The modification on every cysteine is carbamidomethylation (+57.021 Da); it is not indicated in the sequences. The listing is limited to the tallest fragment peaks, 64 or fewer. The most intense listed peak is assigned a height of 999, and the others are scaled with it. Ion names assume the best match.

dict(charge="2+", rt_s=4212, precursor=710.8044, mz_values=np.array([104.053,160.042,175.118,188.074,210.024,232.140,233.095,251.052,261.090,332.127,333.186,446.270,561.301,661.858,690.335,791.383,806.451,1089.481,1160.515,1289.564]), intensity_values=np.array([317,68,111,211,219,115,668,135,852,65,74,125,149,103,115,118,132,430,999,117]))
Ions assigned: 175.118: y1 +R; 232.140: y2 +G; 333.186: y3 +T; 446.270: y4 +L; 561.301: y5 +D; 690.335: y6 +E; 791.383: y7 +T; 1089.481: y11; 1160.515: y12 +A; 1289.564: y13 +E; 261.090: b2 +ME; 332.127: b3 +A; 233.095: a2; 104.053: immonium M
Top candidate: MEAGN(-nh3)GSTEDLTGR
Confidence: fair
Observed mass: 1419.594 Da

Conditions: The sample is from Pseudomonas putida KT2440. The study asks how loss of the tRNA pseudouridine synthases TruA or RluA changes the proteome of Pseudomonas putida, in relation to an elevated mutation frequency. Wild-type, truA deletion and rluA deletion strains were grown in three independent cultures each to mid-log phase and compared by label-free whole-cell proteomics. Sample details: strain: PaW85 (KT2440 isogenic); material: whole cells; genotype: wild type; medium: M9 glucose + casamino acids; time: mid-log phase. The digest was prepared with trypsin. For these measurements the instrument was LTQ Orbitrap XL.